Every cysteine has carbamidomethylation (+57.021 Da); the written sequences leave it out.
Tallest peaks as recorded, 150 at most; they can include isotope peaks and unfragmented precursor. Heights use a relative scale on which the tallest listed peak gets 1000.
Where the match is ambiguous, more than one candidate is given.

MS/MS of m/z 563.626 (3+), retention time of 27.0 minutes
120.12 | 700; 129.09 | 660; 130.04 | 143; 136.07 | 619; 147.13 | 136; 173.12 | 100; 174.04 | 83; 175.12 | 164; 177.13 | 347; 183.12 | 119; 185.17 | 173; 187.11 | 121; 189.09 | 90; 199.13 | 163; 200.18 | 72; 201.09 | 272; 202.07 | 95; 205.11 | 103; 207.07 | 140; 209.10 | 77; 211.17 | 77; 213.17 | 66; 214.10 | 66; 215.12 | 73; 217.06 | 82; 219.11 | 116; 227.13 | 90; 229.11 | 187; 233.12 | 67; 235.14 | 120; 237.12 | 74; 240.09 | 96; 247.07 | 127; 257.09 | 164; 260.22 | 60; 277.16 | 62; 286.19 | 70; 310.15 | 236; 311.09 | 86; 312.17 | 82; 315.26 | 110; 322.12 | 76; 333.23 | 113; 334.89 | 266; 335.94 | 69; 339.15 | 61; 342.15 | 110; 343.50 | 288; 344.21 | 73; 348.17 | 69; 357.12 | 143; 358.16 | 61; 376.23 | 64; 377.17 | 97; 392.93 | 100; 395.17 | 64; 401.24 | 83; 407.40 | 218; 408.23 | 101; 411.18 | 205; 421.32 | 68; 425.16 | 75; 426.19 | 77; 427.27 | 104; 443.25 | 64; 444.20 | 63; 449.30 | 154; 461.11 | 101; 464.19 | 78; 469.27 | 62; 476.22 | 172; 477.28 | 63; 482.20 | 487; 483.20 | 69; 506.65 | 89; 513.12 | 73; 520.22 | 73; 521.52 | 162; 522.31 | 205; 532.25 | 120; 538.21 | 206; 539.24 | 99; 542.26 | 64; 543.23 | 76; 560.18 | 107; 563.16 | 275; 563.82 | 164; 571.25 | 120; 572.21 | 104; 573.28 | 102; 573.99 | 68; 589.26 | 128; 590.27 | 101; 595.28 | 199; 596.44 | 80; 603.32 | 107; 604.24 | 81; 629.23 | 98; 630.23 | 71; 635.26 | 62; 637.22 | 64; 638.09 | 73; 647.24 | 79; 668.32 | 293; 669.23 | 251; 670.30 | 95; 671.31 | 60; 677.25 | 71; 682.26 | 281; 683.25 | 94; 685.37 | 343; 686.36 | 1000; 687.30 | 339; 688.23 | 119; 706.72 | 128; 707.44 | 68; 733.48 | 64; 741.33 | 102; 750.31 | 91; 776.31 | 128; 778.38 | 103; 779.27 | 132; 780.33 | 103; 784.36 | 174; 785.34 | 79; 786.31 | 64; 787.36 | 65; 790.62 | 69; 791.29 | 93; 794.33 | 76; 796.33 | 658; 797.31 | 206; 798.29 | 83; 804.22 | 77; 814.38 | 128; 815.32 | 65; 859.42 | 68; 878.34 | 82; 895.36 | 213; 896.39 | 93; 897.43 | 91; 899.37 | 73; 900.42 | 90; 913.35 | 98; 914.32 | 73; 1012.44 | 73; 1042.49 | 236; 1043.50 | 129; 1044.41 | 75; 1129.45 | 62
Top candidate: GFQQVSFVNSIATYK (0.99)
Calculated monoisotopic mass: 1687.8570 Da
Explained intensity: 32%
Bonds covered: 12 of 14
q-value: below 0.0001
Protein match: DNA topoisomerase 2 (Top2, P15348)
Protein positions: 288-302
Taxon: Drosophila melanogaster
Explained peaks:
Imm-F: 120.12
y1-H2O: 129.09
Imm-Y: 136.07
y1: 147.13
a2: 177.13
b2: 205.11
y2: 310.15
y3: 411.18
b4: 461.11
y4-H2O: 464.19
y4: 482.20
y4 13C: 483.20
a5: 532.25
b5-H2O: 542.26
b5-NH3: 543.23
b5: 560.18
y5: 595.28
y5 13C: 596.44
b6-H2O: 629.23
b6: 647.24
y6: 682.26
y6 13C: 683.25
b7-H2O: 776.31
b7: 794.33
y7: 796.33
y7 13C: 797.31
y8: 895.36
y8 13C: 896.39
y9: 1042.49
y9 13C: 1043.50
y10: 1129.45

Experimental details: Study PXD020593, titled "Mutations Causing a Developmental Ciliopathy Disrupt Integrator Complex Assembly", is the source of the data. Organisms in this study: Drosophila melanogaster and Homo sapiens. Experimental condition: strain: S2. The digest was prepared with trypsin. Instrument = Orbitrap Fusion. Expect fragment mass errors of up to 0.5 m/z.